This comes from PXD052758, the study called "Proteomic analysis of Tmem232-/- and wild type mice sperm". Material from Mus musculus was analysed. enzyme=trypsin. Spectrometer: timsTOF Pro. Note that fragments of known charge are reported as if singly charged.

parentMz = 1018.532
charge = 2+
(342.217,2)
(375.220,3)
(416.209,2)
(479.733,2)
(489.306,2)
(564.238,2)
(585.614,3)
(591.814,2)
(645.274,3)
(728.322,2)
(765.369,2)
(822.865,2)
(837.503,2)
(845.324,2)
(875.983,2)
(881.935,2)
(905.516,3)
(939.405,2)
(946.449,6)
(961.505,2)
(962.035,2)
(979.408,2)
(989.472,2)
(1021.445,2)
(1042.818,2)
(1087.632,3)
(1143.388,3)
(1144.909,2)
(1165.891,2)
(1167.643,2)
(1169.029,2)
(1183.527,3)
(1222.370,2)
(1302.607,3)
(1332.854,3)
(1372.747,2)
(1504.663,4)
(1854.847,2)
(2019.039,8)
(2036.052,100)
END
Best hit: DTDKQGTISAAEFLALVEK, 60% or something unlisted, 40%
Measured neutral mass: 2035.049 Da
Explained peaks:
375.220: y3+
645.274: b6+
728.322: b7-H2O+
946.449: b9+
2036.052: prec+